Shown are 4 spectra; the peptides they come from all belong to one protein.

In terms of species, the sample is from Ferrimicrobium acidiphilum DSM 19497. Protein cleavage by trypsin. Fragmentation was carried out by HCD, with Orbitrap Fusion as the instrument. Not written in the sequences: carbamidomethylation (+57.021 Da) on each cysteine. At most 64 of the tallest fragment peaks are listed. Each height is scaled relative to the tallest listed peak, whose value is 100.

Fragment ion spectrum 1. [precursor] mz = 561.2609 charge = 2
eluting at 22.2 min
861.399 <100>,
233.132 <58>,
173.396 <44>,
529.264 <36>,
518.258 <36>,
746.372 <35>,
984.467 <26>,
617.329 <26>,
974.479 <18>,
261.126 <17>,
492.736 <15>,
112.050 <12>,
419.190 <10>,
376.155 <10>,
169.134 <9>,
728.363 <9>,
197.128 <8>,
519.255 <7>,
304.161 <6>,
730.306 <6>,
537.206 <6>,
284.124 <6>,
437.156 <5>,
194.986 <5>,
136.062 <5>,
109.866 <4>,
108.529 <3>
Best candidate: M(+15.99)LDEVVDRE
Est. probability: 99%
Matched peaks: 861.399 is y7 | 233.132 is a2 | 529.264 is p-CH4SO++ | 518.258 is y4 | 746.372 is y6 | 617.329 is y5 | 261.126 is b2 | 419.190 is y3 | 376.155 is b3 | 728.363 is y6-H2O | 197.128 is b2-CH4SO | 304.161 is y2

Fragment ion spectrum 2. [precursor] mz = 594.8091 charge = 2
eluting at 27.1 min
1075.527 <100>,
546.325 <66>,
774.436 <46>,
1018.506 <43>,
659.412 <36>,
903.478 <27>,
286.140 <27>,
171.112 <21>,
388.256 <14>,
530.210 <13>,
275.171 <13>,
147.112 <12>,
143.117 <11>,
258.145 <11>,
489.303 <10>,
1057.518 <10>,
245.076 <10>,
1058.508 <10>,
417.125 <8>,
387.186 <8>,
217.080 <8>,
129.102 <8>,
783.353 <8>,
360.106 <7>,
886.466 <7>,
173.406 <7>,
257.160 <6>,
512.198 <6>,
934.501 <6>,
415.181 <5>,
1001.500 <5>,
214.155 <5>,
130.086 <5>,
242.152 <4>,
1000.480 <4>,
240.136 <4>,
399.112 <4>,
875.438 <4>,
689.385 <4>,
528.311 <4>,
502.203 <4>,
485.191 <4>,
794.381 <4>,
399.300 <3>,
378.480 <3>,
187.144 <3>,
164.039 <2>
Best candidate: LGDEDLGTLQK
Est. probability: 99%
Matched peaks: 1075.527 is y10 | 546.325 is y5 | 774.436 is y7 | 1018.506 is y9 | 659.412 is y6 | 903.478 is y8 | 286.140 is b3 | 171.112 is b2 | 388.256 is y3 | 530.210 is b5 | 275.171 is y2 | 147.112 is y1 | 143.117 is a2 | 258.145 is a3 | 489.303 is y4 | 1057.518 is y10-H2O | 245.076 is internal DE | 1058.508 is y10-NH3 | 417.125 is internal GDED | 387.186 is a4 | 217.080 is internal DE-CO | 129.102 is y1-H2O | 783.353 is b8-H2O | 360.106 is internal DED | 257.160 is y2-H2O | 512.198 is b5-H2O | 415.181 is b4 | 214.155 is internal LQ-CO | 130.086 is y1-NH3 | 242.152 is internal LQ | 528.311 is y5-H2O

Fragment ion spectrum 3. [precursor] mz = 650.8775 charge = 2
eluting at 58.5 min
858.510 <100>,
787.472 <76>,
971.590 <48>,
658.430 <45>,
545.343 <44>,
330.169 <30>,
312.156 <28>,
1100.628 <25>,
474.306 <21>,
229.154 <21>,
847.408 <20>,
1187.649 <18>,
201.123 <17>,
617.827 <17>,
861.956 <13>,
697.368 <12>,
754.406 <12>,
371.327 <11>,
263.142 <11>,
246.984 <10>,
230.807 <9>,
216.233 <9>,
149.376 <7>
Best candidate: LSELAELALVSR
Est. probability: 99%
Matched peaks: 858.510 is y8 | 787.472 is y7 | 971.590 is y9 | 658.430 is y6 | 545.343 is y5 | 330.169 is b3 | 312.156 is b3-H2O | 1100.628 is y10 | 474.306 is y4 | 1187.649 is y11 | 201.123 is b2

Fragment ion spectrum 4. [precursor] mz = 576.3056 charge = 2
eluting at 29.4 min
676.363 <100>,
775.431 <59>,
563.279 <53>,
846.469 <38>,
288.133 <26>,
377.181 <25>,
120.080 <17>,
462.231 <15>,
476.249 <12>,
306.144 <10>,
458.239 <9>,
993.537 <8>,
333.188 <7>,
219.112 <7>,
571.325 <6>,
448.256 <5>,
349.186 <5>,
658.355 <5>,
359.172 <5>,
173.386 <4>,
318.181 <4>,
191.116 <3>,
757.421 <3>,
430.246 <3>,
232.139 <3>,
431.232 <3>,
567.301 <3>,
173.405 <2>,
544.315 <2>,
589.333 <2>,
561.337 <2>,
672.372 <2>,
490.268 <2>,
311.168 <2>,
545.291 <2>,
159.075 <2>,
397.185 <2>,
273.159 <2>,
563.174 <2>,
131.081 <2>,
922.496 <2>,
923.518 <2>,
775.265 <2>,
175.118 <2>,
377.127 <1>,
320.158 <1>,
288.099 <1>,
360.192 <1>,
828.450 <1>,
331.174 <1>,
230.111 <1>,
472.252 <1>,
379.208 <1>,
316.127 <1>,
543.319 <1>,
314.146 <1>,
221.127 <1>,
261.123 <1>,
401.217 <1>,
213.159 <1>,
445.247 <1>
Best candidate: GTFAVLTETGR
Est. probability: 99%
Matched peaks: 676.363 is y6 | 775.431 is y7 | 563.279 is y5 | 846.469 is y8 | 288.133 is b3-H2O | 377.181 is b4 | 120.080 is immonium F | 462.231 is y4 | 476.249 is b5 | 306.144 is b3 | 458.239 is b5-H2O | 993.537 is y9 | 333.188 is y3 | 219.112 is internal FA | 571.325 is b6-H2O | 448.256 is a5 | 349.186 is a4 | 658.355 is y6-H2O | 359.172 is b4-H2O | 318.181 is internal FAV | 191.116 is internal FA-CO | 757.421 is y7-H2O | 232.139 is y2 | 567.301 is p-H2O++ | 589.333 is b6 | 561.337 is a6 | 672.372 is b7-H2O | 159.075 is b2 | 131.081 is a2 | 175.118 is y1 | 320.158 is internal TFA | 828.450 is y8-H2O | 379.208 is y7-H2O++ | 213.159 is internal VL

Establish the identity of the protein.
HTH-type transcriptional regulator MhqR (mhqR, A0A0D8FR89).

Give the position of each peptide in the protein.
LSELAELALVSR (62-73), GTFAVLTETGR (100-110), LGDEDLGTLQK (132-142), MLDEVVDRE (143-151).

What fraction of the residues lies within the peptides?
43 of 151 residues (28%).